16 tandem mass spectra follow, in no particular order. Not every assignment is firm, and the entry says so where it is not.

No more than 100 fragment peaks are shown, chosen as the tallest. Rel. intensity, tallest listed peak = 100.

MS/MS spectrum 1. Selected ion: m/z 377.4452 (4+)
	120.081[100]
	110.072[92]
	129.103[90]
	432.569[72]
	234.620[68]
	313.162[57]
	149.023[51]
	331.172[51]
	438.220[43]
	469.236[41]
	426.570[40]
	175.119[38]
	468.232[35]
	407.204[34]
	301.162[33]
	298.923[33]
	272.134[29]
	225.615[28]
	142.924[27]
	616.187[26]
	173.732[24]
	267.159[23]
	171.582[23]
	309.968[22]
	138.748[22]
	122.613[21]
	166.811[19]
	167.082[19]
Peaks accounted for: no ion series assigned
Leading candidate: no reliable match

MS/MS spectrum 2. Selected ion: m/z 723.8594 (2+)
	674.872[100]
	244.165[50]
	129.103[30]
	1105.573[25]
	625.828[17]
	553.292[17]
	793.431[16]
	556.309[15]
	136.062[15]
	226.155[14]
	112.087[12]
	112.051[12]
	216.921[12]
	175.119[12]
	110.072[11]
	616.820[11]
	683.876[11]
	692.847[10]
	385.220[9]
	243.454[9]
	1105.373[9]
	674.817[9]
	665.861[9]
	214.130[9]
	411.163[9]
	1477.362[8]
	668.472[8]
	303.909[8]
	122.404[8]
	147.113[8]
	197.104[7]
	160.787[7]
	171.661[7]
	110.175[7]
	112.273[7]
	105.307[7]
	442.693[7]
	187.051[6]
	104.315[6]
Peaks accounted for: no ion series assigned
Leading candidate: no confident match

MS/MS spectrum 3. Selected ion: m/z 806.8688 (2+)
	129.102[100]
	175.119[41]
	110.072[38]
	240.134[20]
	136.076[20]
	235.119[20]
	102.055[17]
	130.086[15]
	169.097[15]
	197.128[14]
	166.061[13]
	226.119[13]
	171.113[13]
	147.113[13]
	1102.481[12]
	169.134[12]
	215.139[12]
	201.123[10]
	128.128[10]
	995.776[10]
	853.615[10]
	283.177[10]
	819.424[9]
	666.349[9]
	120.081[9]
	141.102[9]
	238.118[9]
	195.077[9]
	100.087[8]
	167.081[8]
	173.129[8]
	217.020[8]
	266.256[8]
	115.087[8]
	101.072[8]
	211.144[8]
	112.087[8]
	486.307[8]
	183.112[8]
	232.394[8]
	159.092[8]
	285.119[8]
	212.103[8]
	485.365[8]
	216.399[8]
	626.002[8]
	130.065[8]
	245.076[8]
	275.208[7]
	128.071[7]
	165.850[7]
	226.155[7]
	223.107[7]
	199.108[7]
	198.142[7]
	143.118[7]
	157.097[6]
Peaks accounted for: no ion series assigned
Leading candidate: no reliable match

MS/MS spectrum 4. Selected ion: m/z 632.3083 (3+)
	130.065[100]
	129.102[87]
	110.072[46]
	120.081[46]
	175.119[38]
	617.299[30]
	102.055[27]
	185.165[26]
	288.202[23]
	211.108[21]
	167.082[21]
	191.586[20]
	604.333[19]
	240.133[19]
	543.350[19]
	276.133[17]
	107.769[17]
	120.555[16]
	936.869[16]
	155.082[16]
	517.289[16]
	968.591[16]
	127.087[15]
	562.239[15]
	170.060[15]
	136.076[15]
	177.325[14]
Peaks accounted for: no ion series assigned
Leading candidate: none found

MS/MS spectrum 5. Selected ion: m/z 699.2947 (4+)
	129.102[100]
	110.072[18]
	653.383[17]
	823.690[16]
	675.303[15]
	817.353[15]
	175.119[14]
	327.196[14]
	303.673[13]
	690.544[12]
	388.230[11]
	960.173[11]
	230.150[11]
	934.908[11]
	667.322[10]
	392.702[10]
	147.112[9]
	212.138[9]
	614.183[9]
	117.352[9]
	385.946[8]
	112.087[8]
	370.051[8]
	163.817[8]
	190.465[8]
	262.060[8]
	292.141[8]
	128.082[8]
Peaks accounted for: no ion series assigned
Leading candidate: not identified

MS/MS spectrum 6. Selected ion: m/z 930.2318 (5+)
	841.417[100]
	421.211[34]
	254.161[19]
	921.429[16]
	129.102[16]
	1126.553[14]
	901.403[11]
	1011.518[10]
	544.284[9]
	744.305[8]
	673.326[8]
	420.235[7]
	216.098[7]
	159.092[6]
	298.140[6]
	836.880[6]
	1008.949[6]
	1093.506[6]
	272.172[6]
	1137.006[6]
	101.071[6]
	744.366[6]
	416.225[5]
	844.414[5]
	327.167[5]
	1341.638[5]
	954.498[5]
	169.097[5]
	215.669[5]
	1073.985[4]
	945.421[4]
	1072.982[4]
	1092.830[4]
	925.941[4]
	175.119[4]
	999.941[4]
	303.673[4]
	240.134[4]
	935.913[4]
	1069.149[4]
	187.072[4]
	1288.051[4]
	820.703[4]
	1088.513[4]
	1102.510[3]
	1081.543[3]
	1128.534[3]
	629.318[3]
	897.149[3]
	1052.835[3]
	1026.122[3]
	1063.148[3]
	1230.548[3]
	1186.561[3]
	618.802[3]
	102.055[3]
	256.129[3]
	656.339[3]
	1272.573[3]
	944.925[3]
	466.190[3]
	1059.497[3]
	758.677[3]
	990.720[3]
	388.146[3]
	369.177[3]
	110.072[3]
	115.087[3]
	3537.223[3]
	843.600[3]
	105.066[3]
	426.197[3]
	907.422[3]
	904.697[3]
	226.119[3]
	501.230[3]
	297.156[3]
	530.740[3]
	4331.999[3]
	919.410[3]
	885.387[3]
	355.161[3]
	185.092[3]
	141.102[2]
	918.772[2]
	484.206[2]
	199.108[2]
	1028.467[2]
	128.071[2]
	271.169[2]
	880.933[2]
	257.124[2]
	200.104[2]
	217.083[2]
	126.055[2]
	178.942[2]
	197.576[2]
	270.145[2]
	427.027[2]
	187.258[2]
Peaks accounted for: no ion series assigned
Leading candidate: not identified

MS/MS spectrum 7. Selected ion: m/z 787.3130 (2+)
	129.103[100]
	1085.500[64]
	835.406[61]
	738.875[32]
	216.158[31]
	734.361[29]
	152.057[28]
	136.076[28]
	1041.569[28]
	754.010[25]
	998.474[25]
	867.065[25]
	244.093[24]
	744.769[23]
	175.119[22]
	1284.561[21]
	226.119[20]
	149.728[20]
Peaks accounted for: no ion series assigned
Leading candidate: unknown

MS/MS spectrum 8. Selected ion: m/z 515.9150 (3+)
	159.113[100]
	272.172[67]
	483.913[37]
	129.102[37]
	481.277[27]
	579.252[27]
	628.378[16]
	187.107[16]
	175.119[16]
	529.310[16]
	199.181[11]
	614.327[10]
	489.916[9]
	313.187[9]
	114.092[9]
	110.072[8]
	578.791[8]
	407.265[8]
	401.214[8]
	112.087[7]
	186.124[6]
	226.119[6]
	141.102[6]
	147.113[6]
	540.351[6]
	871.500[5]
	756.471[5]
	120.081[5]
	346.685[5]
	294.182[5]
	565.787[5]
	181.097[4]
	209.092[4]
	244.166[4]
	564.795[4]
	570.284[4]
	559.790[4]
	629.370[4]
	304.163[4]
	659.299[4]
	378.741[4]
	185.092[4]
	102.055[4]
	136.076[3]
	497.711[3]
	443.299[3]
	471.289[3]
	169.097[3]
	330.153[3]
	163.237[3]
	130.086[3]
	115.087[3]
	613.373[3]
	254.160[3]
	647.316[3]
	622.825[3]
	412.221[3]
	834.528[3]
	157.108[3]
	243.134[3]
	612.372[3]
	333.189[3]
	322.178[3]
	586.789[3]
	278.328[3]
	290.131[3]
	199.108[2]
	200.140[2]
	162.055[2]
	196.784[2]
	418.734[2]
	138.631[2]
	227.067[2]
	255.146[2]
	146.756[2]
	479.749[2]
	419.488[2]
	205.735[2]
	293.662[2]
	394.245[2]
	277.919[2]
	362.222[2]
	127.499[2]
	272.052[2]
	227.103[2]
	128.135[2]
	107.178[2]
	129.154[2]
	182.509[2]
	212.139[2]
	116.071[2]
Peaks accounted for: no ion series assigned
Leading candidate: unidentified

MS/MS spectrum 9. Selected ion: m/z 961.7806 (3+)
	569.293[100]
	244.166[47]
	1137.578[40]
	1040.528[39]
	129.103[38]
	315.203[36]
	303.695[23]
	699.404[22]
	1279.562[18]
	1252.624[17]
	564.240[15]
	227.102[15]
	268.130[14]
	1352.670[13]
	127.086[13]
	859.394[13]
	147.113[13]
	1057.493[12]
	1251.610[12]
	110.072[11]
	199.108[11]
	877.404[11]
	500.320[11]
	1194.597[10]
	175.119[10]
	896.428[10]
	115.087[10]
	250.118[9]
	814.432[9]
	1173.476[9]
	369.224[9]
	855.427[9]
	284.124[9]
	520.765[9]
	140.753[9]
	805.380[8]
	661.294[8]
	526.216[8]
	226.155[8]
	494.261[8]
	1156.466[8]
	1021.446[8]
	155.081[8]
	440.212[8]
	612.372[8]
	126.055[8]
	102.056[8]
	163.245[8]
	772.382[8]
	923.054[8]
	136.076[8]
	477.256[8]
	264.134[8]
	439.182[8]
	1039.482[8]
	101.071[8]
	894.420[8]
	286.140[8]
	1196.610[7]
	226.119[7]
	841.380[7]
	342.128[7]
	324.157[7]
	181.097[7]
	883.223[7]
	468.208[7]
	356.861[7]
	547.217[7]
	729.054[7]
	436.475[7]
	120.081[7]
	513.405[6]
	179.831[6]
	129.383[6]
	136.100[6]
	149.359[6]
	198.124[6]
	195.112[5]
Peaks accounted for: no ion series assigned
Leading candidate: unknown

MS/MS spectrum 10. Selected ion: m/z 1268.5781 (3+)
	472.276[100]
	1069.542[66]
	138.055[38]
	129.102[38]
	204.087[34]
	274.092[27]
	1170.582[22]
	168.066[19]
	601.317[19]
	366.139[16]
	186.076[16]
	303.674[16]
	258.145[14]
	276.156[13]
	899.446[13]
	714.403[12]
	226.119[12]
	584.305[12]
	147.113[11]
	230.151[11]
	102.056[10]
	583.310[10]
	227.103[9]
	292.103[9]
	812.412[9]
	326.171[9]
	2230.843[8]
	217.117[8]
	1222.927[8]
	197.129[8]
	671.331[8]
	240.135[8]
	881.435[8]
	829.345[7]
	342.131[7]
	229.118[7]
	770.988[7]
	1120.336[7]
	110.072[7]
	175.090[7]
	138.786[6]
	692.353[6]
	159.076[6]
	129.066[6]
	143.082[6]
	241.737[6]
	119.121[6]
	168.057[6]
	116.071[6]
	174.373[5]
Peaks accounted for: no ion series assigned
Leading candidate: no peptide assigned

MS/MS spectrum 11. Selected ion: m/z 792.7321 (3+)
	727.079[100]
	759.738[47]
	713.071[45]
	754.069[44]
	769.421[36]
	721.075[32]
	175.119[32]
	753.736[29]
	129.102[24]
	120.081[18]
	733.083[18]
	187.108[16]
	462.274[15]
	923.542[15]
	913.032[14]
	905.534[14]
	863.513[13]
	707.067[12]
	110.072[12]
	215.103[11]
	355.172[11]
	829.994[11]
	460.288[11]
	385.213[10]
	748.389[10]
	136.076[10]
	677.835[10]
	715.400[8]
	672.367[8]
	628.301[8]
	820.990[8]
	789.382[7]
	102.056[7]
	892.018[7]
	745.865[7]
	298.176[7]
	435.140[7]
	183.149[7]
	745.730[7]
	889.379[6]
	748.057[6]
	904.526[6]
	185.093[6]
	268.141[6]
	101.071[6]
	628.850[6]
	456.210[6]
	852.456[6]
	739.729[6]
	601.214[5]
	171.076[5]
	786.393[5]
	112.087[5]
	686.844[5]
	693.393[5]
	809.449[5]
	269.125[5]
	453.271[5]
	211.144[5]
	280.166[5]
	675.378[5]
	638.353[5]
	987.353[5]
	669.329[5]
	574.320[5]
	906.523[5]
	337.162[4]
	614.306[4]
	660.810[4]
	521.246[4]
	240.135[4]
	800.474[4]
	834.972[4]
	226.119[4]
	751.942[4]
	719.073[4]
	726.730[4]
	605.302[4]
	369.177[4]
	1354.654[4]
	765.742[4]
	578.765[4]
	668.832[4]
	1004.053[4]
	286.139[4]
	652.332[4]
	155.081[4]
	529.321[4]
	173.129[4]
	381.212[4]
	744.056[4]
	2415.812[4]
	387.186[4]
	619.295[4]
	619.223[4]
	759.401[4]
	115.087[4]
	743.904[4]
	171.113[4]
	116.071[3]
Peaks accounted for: no ion series assigned
Leading candidate: unassigned

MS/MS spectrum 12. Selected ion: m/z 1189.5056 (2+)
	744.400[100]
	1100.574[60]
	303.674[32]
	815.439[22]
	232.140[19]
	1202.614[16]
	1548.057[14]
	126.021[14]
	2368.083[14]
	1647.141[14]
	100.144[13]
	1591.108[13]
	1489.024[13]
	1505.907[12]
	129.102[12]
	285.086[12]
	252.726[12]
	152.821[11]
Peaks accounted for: no ion series assigned
Leading candidate: no peptide assigned

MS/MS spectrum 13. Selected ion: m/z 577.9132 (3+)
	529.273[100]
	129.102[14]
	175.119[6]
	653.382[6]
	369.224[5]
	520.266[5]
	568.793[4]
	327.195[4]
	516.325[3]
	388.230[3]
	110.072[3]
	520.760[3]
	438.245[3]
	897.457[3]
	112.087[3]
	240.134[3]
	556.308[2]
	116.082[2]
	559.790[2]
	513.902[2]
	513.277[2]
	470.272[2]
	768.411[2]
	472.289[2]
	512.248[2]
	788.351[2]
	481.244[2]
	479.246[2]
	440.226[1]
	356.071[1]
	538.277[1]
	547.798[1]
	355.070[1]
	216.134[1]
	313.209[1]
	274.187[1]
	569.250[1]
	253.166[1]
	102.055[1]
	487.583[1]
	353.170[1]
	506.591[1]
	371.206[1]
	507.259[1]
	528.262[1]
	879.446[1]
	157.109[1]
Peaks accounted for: no ion series assigned
Leading candidate: unassigned

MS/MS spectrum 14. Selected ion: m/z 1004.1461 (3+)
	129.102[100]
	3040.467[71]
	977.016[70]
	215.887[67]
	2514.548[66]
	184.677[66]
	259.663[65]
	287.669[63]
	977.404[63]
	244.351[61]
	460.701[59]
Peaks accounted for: no ion series assigned
Leading candidate: not identified

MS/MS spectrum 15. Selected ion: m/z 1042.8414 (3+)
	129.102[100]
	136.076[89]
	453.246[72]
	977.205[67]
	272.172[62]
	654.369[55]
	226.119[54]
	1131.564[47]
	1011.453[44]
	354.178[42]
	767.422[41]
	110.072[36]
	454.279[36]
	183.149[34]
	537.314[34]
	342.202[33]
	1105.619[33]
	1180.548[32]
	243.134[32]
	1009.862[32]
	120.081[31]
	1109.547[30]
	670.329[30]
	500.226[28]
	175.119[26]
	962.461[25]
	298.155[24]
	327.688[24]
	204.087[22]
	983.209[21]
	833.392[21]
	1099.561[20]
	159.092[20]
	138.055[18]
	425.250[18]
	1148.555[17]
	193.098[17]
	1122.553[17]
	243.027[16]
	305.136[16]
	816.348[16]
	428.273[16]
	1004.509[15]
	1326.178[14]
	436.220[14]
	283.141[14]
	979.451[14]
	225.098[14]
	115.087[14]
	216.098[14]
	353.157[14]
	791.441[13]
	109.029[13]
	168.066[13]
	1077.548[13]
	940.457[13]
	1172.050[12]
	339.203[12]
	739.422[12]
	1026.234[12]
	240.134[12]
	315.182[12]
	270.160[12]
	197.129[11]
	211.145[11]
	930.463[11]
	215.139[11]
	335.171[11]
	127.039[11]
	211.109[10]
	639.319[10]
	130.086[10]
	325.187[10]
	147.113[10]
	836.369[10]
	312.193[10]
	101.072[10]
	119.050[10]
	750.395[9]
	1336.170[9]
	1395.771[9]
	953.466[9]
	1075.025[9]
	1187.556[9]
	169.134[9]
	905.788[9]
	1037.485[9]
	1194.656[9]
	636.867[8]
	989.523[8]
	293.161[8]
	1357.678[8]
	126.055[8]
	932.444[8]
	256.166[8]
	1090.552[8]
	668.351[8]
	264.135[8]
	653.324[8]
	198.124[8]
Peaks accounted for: no ion series assigned
Leading candidate: none found

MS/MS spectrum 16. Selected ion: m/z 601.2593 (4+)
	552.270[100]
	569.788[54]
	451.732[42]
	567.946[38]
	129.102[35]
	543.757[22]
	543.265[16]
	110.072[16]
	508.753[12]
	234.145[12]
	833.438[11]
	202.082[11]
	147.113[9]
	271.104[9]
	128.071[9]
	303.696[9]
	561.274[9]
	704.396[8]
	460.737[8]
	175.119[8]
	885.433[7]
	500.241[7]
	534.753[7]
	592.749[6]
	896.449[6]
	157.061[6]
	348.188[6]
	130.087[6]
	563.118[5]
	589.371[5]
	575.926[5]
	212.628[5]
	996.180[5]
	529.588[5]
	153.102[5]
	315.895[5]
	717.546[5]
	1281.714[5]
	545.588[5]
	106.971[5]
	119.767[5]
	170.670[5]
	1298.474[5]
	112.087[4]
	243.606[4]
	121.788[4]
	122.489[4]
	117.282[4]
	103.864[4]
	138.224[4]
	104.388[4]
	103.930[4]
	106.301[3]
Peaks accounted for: no ion series assigned
Leading candidate: no peptide assigned

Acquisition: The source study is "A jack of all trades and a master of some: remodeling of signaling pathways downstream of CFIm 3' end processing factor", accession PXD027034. Taxon: Homo sapiens. For these measurements the instrument was Q Exactive HF.